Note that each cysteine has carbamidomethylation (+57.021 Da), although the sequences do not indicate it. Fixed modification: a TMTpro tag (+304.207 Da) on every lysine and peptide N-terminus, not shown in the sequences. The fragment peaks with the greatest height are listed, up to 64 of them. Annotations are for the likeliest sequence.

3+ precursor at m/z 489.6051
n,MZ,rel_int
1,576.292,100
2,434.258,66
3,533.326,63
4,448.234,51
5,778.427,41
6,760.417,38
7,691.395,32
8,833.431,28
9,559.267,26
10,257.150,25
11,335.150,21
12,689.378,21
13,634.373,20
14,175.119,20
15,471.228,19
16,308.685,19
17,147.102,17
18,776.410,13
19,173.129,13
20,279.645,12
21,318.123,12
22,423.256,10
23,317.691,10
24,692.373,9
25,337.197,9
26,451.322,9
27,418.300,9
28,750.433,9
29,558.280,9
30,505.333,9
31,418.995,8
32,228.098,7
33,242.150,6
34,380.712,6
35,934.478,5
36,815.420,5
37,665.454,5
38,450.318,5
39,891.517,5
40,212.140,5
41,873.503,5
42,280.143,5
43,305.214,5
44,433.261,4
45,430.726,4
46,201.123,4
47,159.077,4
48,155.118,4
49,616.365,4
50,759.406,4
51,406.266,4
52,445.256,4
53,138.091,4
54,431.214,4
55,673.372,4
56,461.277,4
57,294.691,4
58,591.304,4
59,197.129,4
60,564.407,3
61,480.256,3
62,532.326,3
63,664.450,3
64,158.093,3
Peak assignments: 175.119 [y1 +R], 335.150 [y2 +C], 448.234 [y3 +L], 576.292 [y4 +Q], 689.378 [y5 +I], 776.410 [y6 +S], 833.431 [y7 +G], 934.478 [y8 +T], 434.258 [b1 +E], 533.326 [b2 +V], 634.373 [b3 +T], 691.395 [b4 +G], 778.427 [b5 +S], 891.517 [b6 +I], 158.093 [y1-NH3], 318.123 [y2-NH3], 558.280 [y4-H2O], 559.267 [y4-NH3], 815.420 [y7-H2O], 616.365 [b3-H2O], 760.417 [b5-H2O], 873.503 [b6-H2O], 406.266 [a1], 505.333 [a2], 750.433 [a5], 159.077 [internal TG], 173.129 [internal VT-CO], 201.123 [internal VT], 242.150 [internal IQ], 305.214 [whole tag]
Top candidate: EVTGSIQLCR, 99%
Modified residues: only the fixed ones
Calculated monoisotopic mass: 1465.7884 Da
Mass error: +3.5 ppm
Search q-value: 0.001
Source protein: Sarcoplasmic/endoplasmic reticulum calcium ATPase 1 (ATP2A1, O14983)
Location: 606-615
Taxon: Homo sapiens
Residues whose order the peaks leave open: none

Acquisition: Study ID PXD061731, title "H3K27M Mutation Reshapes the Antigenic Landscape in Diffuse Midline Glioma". The sample is from Homo sapiens. Cell pellets lysed in CHAPS buffer; HLA-I complexes immunoprecipitated with W6/32 on magnetic protein A beads; acid elution, C18 cleanup, stepwise acetonitrile fractions pooled into three pools; nanoLC C18 90-min gradient, Orbitrap Exploris 480 DDA, HCD. Proteolysis was carried out with trypsin. MS2 spectra: HCD, acquired on Orbitrap Exploris 480.